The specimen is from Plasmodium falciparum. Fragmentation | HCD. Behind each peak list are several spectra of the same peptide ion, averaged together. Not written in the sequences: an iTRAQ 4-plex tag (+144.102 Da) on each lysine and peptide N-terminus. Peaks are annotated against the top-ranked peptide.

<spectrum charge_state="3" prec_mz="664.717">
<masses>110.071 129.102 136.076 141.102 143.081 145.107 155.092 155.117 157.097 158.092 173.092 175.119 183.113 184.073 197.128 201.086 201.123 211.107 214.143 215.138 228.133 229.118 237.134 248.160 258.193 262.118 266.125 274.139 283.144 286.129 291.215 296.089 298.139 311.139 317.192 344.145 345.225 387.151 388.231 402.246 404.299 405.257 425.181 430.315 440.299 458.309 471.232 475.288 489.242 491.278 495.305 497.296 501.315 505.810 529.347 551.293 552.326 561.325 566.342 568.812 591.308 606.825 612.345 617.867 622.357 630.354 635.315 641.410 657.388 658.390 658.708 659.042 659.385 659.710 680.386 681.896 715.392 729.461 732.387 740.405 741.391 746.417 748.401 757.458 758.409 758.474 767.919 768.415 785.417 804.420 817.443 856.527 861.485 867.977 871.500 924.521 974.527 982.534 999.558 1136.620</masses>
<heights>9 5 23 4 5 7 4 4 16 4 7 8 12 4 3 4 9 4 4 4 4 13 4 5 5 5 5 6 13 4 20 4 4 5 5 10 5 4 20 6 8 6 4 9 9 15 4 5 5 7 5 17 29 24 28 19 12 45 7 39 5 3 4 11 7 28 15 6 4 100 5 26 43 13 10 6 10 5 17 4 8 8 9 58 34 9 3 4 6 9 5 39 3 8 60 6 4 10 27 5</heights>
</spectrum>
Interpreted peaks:
y_1 +R: 175.119
y_3 +AA: 317.192
y_4 +A: 388.231
y_5 +I: 501.315
y_6 +E: 630.354
y_7 +Q: 758.409
y_8 +L: 871.500
y_9 +Q: 999.558
y_10 +H: 1136.620
y_10^2: 568.812
y_14^2: 767.919
y_16^2 +SI: 867.977
b_1 +L: 258.193
b_2 +S: 345.225
b_3 +I: 458.309
b_4 +A: 529.347
b_5 +E: 658.390
b_6 +V: 757.458
b_7 +V: 856.527
b_8^2 +H: 497.296
b_9^2 +Q: 561.325
b_10^2 +L: 617.867
b_11^2 +Q: 681.896
b_12^2 +E: 746.417
y_1-NH3: 158.092
y_6-H2O: 612.345
y_7-H2O: 740.405
y_7-NH3: 741.391
y_9-NH3: 982.534
y_9-H2O^2: 491.278
b_3-H2O: 440.299
a_3: 430.315
a_6: 729.461
precursor-H2O^3: 658.708
precursor-NH3^3: 659.042
int. AA: 143.081
int. AE-CO: 173.092
int. SI-H2O: 183.113
int. AE: 201.086
int. SI: 201.123
int. EV-H2O: 211.107
int. EV: 229.118
int. VH: 237.134
int. HQ: 266.125
imm H: 110.071
intact tag: 145.107
precursor-NH3^3 13C: 659.385
precursor-NH3^3 13C2: 659.710
b_6 13C: 758.474
y_14^2 13C: 768.415
Match: LSIAEVVHQLQEIAAAR (prob. 0.99)
Modifications: only the fixed ones; Elemental formula: C85[13C]3H150N25[15N]O26; Calculated mass: 1991.1286 Da; Matched intensity: 69%; Bond coverage: 15 of 16; Order taken from the database: none